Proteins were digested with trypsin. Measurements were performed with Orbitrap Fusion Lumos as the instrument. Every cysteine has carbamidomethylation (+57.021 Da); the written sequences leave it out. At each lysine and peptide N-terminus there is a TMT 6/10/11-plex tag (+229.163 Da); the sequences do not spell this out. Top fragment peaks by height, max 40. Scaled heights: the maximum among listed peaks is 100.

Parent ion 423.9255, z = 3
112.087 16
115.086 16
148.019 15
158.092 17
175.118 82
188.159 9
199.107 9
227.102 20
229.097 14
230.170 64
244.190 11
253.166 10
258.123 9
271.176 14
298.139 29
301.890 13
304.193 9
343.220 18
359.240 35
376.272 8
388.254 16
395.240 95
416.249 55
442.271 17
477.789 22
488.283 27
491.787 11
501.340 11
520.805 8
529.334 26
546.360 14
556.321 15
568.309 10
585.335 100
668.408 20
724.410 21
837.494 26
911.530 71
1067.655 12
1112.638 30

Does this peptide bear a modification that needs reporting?
No modification to report.

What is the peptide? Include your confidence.
WLRPEALR (99%)

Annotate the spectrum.
112.087 (immonium R-NH3) | 158.092 (y1-NH3) | 175.118 (y1) | 199.107 (internal-PE-CO) | 227.102 (internal-PE) | 230.170 (whole tag) | 271.176 (y2-NH3) | 298.139 (internal-PEA) | 343.220 (b3^2) | 359.240 (y3) | 388.254 (a1) | 416.249 (b1) | 488.283 (y4) | 491.787 (b6^2) | 501.340 (a2) | 529.334 (b2) | 568.309 (y5-NH3) | 585.335 (y5) | 668.408 (b3-NH3) | 724.410 (y6-NH3) | 837.494 (y7-NH3) | 911.530 (b5)

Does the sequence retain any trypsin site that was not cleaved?
No.

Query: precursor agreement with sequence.
The calculated value is m/z 423.9258, and the resulting error is -0.8 ppm.